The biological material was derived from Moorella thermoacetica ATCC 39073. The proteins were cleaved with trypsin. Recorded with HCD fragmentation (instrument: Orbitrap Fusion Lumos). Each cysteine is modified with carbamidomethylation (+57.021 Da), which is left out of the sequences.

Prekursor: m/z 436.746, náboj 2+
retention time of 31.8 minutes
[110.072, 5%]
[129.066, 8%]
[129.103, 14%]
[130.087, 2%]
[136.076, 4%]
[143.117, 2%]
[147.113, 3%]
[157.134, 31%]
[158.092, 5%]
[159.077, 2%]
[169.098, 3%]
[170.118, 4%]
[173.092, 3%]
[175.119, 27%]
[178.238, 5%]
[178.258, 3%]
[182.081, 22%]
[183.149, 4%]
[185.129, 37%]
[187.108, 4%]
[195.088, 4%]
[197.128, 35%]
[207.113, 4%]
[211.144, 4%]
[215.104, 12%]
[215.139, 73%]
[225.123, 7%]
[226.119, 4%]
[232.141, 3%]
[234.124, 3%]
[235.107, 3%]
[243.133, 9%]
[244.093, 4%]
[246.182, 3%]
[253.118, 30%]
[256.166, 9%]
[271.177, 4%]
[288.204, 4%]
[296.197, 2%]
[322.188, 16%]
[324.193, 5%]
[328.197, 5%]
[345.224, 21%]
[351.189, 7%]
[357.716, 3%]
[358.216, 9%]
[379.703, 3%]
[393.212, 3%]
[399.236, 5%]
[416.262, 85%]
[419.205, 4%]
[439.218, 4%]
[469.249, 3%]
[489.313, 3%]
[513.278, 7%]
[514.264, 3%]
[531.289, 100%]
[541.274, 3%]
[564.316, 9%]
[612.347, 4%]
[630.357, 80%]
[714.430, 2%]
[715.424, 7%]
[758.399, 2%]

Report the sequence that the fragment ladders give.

The precursor ion (m/z 436.746, charge 2+) has a neutral mass of 871.477 Da.

From a start of water plus a proton (19.018), the y ions read from the C-terminal end:
y1 175.119: +156.101 = R
y2 288.204: +113.085 = L/I
y3 345.224: +57.020 = G
y4 416.262: +71.038 = A
y5 531.289: +115.027 = D
y6 630.357: +99.068 = V
Mass difference, last y ion to MH+: 242.13 = a gap consistent with E + L/I, or K + N

Putting the steps together: (242.13 Da)VDAGLR. This is not a full sequence. Any L could be I.

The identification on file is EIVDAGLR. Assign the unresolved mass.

Gap 242.13 -> EI (242.127)
Whole peptide: calculated 871.476 Da, measured 871.477.

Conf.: 0.99
Fragment matches:
mz,ion
531.289,y5
416.262,y4
630.357,y6
215.139,a2
175.119,y1
345.224,y3
215.104,internal VD
243.133,b2
129.066,internal AG
225.123,b2-H2O
513.278,y5-H2O
399.236,y4-NH3
158.092,y1-NH3
324.193,b3-H2O
328.197,y3-NH3
187.108,internal VD-CO
612.347,y6-H2O
244.093,internal DAG
439.218,b4-H2O
288.204,y2
271.177,y2-NH3
514.264,y5-NH3